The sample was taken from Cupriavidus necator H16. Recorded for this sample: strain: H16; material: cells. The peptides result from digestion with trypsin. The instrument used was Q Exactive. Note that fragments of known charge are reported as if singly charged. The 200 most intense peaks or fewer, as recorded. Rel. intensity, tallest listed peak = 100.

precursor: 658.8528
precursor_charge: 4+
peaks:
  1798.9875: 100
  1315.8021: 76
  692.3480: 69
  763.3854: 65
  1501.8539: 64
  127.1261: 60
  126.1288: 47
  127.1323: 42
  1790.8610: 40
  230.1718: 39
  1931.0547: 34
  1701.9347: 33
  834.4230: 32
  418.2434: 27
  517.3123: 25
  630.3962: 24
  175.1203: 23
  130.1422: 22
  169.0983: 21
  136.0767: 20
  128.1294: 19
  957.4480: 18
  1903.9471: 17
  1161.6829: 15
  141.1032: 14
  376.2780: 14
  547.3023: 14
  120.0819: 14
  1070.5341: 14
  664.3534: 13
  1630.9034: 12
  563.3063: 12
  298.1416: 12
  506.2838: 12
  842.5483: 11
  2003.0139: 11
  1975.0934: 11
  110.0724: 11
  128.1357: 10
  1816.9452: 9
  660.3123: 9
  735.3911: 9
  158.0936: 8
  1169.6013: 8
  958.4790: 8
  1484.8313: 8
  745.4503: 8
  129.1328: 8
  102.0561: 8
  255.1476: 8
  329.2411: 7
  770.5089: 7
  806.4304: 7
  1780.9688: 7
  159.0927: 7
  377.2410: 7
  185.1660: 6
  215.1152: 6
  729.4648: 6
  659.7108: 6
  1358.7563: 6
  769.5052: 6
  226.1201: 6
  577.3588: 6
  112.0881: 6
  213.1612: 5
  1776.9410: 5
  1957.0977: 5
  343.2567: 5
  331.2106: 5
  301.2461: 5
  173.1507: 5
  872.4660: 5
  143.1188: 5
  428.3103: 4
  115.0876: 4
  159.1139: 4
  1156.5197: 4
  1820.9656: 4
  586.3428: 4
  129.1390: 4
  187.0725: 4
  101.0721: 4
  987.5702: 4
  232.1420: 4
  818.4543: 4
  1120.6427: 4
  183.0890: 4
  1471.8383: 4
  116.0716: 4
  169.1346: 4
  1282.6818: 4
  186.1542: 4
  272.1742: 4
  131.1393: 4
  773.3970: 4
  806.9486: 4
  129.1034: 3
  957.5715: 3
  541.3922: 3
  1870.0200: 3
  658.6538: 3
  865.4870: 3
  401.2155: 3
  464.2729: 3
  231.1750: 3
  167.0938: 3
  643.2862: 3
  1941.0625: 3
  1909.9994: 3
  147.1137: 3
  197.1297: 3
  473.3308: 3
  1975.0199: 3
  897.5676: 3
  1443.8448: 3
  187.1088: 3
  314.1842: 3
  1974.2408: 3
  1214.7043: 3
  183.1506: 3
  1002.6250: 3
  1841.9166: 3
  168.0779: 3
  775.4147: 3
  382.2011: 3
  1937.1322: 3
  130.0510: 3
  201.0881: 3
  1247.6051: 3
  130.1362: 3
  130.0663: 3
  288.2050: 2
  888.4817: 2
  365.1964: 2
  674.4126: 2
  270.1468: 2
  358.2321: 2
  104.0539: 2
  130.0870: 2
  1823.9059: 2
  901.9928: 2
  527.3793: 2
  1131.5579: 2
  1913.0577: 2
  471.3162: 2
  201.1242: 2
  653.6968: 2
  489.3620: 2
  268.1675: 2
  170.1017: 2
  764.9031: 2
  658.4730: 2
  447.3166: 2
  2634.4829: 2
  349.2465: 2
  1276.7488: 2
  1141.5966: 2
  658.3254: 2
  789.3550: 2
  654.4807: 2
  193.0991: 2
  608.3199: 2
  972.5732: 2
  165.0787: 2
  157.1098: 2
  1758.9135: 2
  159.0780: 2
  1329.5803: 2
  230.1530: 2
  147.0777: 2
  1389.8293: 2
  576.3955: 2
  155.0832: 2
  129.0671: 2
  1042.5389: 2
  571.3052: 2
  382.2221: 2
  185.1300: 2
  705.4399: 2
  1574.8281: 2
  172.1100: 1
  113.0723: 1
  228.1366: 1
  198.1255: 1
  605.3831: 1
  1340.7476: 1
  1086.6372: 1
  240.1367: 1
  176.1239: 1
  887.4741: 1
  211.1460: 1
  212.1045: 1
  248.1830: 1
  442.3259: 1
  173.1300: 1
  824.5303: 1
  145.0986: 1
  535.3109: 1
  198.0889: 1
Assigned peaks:
m/z 175.1203: y1+ +R
m/z 232.1420: y2+ +G
m/z 331.2106: y3+ +V
m/z 418.2434: y4+ +S
m/z 517.3123: y5+ +V
m/z 630.3962: y6+ +L
m/z 729.4648: y7+ +V
m/z 842.5483: y8+ +L
m/z 957.5715: y9+ +D
m/z 1120.6427: y10+ +Y
m/z 1276.7488: y11+ +R
m/z 1501.8539: y13+ +PQ
m/z 1630.9034: y14+ +E
m/z 1701.9347: y15+ +A
m/z 1798.9875: y16+ +P
m/z 1870.0200: y17+ +A
m/z 1941.0625: y18+ +A
m/z 377.2410: b1+ +(tmt)-F
m/z 506.2838: b2+ +E
m/z 563.3063: b3+ +G
m/z 692.3480: b4+ +E
m/z 763.3854: b5+ +A
m/z 834.4230: b6+ +A
m/z 1131.5579: b9+ +PAE
m/z 1790.8610: b14+
m/z 1903.9471: b15+ +L
m/z 2003.0139: b16+ +V
m/z 157.1098: y1-H2O+
m/z 158.0936: y1-NH3+
m/z 215.1152: y2-NH3+
m/z 314.1842: y3-NH3+
m/z 401.2155: y4-NH3+
m/z 1484.8313: y13-NH3+
m/z 806.9486: y14-H2O++
m/z 1780.9688: y16-H2O+
m/z 349.2465: a1+
m/z 535.3109: a3+
m/z 664.3534: a4+
m/z 735.3911: a5+
m/z 806.4304: a6+
m/z 1975.0199: a16+
m/z 141.1032: int(AP-CO)
m/z 159.0780: int(EG-CO)
m/z 159.1139: int(VS-CO)
m/z 169.0983: int(AP)
m/z 185.1660: int(LV-CO)
m/z 187.0725: int(EG)
m/z 187.1088: int(VS)
m/z 198.1255: int(PQ-CO)
m/z 201.0881: int(EA)
m/z 213.1612: int(LV)
m/z 226.1201: int(PQ)
m/z 240.1367: int(AAP)
m/z 298.1416: int(PAE)
m/z 382.2221: int(PQR)
m/z 660.3123: int(PQRYD)
m/z 773.3970: int(PQRYDL)
m/z 101.0721: immonium Q
m/z 102.0561: immonium E
m/z 112.0881: immonium R-NH3
m/z 120.0819: immonium F
m/z 136.0767: immonium Y
m/z 230.1718: cleaved tag
m/z 126.1288: reporter
m/z 127.1261: reporter
m/z 127.1323: reporter
m/z 128.1294: reporter
m/z 128.1357: reporter
m/z 129.1328: reporter
m/z 129.1390: reporter
m/z 130.1362: reporter
m/z 130.1422: reporter
m/z 131.1393: reporter
m/z 170.1017: int(AP) 13C
m/z 176.1239: y1+ 13C
m/z 231.1750: cleaved tag 13C
What it could be:
* (tmt)-FEGEAAPAEPQRYDLVLVSVGR (prob. 99%)
Theoretical neutral mass: 2631.3860 Da
Precursor mass error: -1.5 ppm
Intensity explained: 66%
Bond coverage: 20 of 21
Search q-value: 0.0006
Observed mass: 2631.382 Da